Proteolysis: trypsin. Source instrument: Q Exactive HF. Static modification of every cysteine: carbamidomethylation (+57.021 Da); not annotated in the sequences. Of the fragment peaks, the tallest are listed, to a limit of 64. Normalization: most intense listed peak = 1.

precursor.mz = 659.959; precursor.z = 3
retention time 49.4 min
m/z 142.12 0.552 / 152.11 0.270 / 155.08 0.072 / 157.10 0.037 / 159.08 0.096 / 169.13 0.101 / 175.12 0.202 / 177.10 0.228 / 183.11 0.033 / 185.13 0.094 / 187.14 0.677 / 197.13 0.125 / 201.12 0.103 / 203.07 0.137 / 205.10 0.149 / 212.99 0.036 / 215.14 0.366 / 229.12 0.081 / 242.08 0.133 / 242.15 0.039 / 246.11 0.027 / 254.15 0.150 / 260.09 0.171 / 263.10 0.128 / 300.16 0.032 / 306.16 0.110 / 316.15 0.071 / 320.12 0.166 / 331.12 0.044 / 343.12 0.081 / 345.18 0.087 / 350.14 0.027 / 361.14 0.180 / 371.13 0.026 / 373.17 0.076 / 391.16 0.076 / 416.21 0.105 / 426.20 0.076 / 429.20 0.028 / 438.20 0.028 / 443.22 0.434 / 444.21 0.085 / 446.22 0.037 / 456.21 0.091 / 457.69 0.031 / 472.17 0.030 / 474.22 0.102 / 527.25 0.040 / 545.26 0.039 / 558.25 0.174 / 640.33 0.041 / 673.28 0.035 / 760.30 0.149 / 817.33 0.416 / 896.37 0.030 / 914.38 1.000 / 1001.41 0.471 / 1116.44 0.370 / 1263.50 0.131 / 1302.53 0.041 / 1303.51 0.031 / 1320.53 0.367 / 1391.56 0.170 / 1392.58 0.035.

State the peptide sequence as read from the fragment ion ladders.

Precursor: m/z 659.959; charge: 3+; neutral mass: 1976.855 Da.

Here is the y series, read from the C-terminus and starting from water plus a proton (19.018):
y1 175.12: +156.10 = R
y2 306.16: +131.04 = M
y3 443.22: +137.06 = H
y4 558.25: +115.03 = D
y5 673.28: +115.03 = D
y6 760.30: +87.02 = S
y7 817.33: +57.03 = G
y8 914.38: +97.05 = P
y9 1001.41: +87.03 = S
y10 1116.44: +115.03 = D
y11 1263.50: +147.06 = F
y12 1320.53: +57.03 = G
y13 1391.56: +71.03 = A
Last y ion to whole peptide (MH+): 586.30 = an unread stretch

b ladder, starting at 1.007 for a proton, read from the N-terminus:
b2 215.14: +214.13 = a gap that may be L/I + T (this step gives no order)
b ion 474.22: +259.08 = a gap that may be C(+57.02) + V, or M + Q (this step gives no order)

Across the two ladders, b 474.22 to the complement of y 1391.56: 113.09 = L/I

Result: [gap 214.13][gap 259.08]LAGFDSPGSDDHMR, incomplete where a mass is shown. L = Leu or Ile.

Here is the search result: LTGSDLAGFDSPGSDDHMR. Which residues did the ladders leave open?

LT weighs 214.132, for the gap of 214.13.
GSD weighs 259.080, for the gap of 259.08.
The whole peptide comes to 1976.853 Da, against 1976.855 measured.

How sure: 0.99
Peak annotations: y1 (175.12); y2 (306.16); y3 (443.22); y4 (558.25); y5 (673.28); y6 (760.30); y7 (817.33); y8 (914.38); y8^2+ (457.69); y9 (1001.41); y10 (1116.44); y11 (1263.50); y12 (1320.53); y13 (1391.56); b2 (215.14); b5 (474.22); y8-H2O (896.37); y12-H2O (1302.53); y12-NH3 (1303.51); b2-H2O (197.13); b3-H2O (254.15); b5-H2O (456.21); b7-H2O (640.33); a2 (187.14); a5 (446.22); int(PG) (155.08); int(TG) (159.08); int(GF-CO) (177.10); int(LA) (185.13); int(DL-CO) (201.12); int(SD) (203.07); int(GF) (205.10); int(DL) (229.12); int(GSD-H2O) (242.08); int(LAG) (242.15); int(TGS) (246.11); int(GSD) (260.09); int(FD) (263.10); int(DLA) (300.16); int(SDL) (316.15); int(GFD) (320.12); int(FDS) (350.14); int(TGSD) (361.14); int(GSDL) (373.17); int(AGFD) (391.16); int(PGSDD) (472.17)